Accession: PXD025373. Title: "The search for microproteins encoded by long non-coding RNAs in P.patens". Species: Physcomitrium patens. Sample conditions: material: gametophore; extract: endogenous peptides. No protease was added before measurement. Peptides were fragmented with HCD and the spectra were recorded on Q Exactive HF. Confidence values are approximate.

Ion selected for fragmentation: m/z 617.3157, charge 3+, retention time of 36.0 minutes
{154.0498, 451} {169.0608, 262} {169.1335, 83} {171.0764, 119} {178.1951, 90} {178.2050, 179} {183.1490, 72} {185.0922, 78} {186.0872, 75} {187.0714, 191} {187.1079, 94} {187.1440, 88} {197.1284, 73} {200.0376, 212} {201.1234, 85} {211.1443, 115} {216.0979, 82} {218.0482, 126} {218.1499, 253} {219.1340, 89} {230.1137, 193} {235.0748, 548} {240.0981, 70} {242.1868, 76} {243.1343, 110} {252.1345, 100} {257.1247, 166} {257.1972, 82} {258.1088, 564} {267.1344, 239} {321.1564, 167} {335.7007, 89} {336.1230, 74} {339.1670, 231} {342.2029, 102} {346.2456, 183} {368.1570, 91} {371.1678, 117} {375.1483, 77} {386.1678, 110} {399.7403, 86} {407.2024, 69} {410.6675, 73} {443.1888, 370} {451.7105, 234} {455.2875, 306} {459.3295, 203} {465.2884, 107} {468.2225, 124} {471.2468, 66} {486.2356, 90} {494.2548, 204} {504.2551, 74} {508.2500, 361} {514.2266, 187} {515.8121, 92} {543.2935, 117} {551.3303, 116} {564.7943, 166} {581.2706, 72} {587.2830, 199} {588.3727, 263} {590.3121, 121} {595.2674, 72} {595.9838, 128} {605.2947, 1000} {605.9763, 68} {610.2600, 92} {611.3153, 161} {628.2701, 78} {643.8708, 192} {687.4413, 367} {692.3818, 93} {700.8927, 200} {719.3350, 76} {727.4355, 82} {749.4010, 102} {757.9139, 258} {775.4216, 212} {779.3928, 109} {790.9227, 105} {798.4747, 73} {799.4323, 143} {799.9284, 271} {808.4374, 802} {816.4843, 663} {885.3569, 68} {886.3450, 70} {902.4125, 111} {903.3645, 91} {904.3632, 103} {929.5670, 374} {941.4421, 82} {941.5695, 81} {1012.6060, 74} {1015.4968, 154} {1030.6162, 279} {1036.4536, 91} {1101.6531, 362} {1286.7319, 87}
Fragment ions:
ion	m/z
b2-CH4SO	171.0764
y2-NH3	201.1234
y2	218.1499
b2	235.0748
GQA internal	257.1247
b3	336.1230
IEV internal	342.2029
y3	346.2456
NGQA internal	371.1678
b4-CH4SO	386.1678
y7-H2O²⁺	399.7403
y4	459.3295
y8²⁺	465.2884
IEVE internal	471.2468
y9²⁺	515.8121
y10²⁺	551.3303
y5	588.3727
prec-CH4SO³⁺	595.9838
prec-H2O³⁺	611.3153
y12²⁺	643.8708
y6	687.4413
y13-NH3²⁺	692.3818
y13²⁺	700.8927
y14-NH3²⁺	749.4010
y14²⁺	757.9139
y7-H2O	798.4747
y15-H2O²⁺	799.4323
y15-NH3²⁺	799.9284
y15²⁺	808.4374
y7	816.4843
b9-H2O	903.3645
b9-H2O iso1	904.3632
y8	929.5670
y9-H2O	1012.6060
y9	1030.6162
y10	1101.6531
y12	1286.7319
Match: SM[Oxidation]TNNGQATIEVELKKA
Estimated confidence: uncertain
Alternatives: SM[Oxidation]TNNGQATLEVELKKA (uncertain)
The sequence fits with Ile and with Leu.
Precursor neutral mass: 1848.925 Da